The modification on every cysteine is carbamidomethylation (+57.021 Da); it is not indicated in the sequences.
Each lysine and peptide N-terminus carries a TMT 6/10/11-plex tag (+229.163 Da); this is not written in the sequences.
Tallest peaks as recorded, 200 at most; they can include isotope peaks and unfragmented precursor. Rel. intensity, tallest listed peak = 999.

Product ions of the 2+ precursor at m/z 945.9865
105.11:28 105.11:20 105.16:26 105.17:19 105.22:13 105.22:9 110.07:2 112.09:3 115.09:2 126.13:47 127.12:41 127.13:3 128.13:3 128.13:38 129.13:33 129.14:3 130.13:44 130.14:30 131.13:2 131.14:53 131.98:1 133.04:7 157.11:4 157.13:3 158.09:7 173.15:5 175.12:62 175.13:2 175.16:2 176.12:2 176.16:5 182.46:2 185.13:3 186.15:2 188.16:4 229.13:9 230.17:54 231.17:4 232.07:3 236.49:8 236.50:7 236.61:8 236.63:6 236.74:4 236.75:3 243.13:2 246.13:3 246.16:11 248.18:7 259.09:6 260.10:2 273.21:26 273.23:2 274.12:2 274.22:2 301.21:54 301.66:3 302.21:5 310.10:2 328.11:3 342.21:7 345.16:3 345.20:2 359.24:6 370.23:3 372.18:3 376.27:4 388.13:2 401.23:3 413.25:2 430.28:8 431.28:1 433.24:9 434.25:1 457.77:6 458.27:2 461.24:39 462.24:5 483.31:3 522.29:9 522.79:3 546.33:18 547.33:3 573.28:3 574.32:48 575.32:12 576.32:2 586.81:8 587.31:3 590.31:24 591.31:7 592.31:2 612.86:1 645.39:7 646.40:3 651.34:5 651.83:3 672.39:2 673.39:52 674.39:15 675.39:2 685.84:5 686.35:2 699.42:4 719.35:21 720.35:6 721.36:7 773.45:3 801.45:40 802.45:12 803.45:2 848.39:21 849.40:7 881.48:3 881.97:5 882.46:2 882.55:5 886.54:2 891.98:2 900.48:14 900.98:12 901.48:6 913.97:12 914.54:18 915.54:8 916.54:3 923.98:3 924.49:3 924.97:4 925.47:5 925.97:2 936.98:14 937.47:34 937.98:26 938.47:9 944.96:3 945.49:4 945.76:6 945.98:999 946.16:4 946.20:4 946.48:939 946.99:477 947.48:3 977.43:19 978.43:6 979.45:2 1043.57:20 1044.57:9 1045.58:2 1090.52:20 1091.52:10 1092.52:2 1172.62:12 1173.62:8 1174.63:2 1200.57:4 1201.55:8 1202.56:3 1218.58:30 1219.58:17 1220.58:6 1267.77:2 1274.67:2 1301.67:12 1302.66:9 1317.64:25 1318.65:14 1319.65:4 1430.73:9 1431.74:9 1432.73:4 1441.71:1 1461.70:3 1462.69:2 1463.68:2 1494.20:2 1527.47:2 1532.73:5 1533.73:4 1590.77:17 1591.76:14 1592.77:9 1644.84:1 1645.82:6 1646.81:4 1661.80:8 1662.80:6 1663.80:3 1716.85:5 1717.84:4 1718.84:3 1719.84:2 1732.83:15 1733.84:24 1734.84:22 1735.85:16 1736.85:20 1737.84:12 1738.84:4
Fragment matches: 175.12: y1+ +R; 246.16: y2+ +A; 359.24: y3+ +L; 430.28: y4+ +A; 590.31: y5+ +C; 719.35: y6+ +E; 848.39: y7+ +E; 977.43: y8+ +E; 1090.52: y9+ +L; 1218.58: y10+ +Q; 1317.64: y11+ +V; 1430.73: y12+ +L; 1590.77: y13+ +C; 301.21: b1+ +A; 461.24: b2+ +C; 574.32: b3+ +L; 673.39: b4+ +V; 801.45: b5+ +Q; 914.54: b6+ +L; 1043.57: b7+ +E; 1172.62: b8+ +E; 1301.67: b9+ +E; 1461.70: b10+ +C; 1532.73: b11+ +A; 1645.82: b12+ +L; 1716.85: b13+ +A; 157.11: y1-H2O+; 158.09: y1-NH3+; 229.13: y2-NH3+; 342.21: y3-NH3+; 413.25: y4-NH3+; 573.28: y5-NH3+; 1200.57: y10-H2O+; 1201.55: y10-NH3+; 273.21: a1+; 433.24: a2+; 546.33: a3+; 645.39: a4+; 773.45: a5+; 886.54: a6+; 936.98: precursor-H2O++; 937.47: precursor-NH3++; 945.98: precursor++; 157.13: internal AL-CO; 185.13: internal AL; 232.07: internal CA; 243.13: internal LE; 246.13: internal CL-CO; 259.09: internal EE; 274.12: internal CL; 345.16: internal CAL; 372.18: internal LEE; 388.13: internal EEE; 112.09: imm R-NH3; 133.04: imm C(cam); 230.17: whole tag; 126.13: reporter; 127.12: reporter; 127.13: reporter; 128.13: reporter; 128.13: reporter; 129.13: reporter; 129.14: reporter; 130.13: reporter; 130.14: reporter; 131.13: reporter; 131.14: reporter; 176.12: y1+ isotope; 231.17: whole tag isotope; 260.10: internal EE isotope; 274.22: a1+ isotope; 302.21: b1+ isotope; 431.28: y4+ isotope; 434.25: a2+ isotope; 462.24: b2+ isotope; 547.33: a3+ isotope; 575.32: b3+ isotope; 576.32: b3+ 2nd isotope; 591.31: y5+ isotope; 646.40: a4+ isotope; 674.39: b4+ isotope; 675.39: b4+ 2nd isotope; 720.35: y6+ isotope; 802.45: b5+ isotope; 803.45: b5+ 2nd isotope; 849.40: y7+ isotope; 915.54: b6+ isotope; 916.54: b6+ 2nd isotope; 937.98: precursor-NH3++ isotope; 938.47: precursor-NH3++ 2nd isotope; 946.48: precursor++ isotope; 946.99: precursor++ 2nd isotope; 947.48: precursor++ 3rd isotope; 978.43: y8+ isotope; 1044.57: b7+ isotope; 1045.58: b7+ 2nd isotope; 1091.52: y9+ isotope; 1092.52: y9+ 2nd isotope; 1173.62: b8+ isotope; 1174.63: b8+ 2nd isotope; 1202.56: y10-NH3+ isotope; 1219.58: y10+ isotope; 1220.58: y10+ 2nd isotope; 1302.66: b9+ isotope; 1318.65: y11+ isotope; 1319.65: y11+ 2nd isotope; 1431.74: y12+ isotope; 1432.73: y12+ 2nd isotope; 1462.69: b10+ isotope; 1533.73: b11+ isotope; 1591.76: y13+ isotope; 1592.77: y13+ 2nd isotope; 1717.84: b13+ isotope; 1718.84: b13+ 2nd isotope; 1719.84: b13+ 3rd isotope
Leading candidate: ACLVQLEEECALAR
Certainty: high
Modified residues: only the fixed ones
Chemical formula: C76[13C]4H136N21[15N]O26S2
Theoretical neutral mass: 1889.9542 Da
Precursor mass error: +2.2 ppm
Backbone bonds with an ion: 13 of 13
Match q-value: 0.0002
From protein: Hpt domain-containing protein (DQK91_12775, A0A6P1ZEV8)
Residues: 121-134
Organism: Oceanidesulfovibrio marinus
Order taken from the database: none

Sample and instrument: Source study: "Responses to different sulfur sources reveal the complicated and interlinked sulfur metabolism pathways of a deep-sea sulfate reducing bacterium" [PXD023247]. Species sampled: Oceanidesulfovibrio marinus. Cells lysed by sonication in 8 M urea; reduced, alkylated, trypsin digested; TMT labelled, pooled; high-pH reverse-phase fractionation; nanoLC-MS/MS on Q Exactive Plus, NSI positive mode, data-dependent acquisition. Recorded for this sample: run type: fraction series; strain: CS1; material: cells. For digestion, trypsin was used. Measured on Q Exactive Plus (HCD).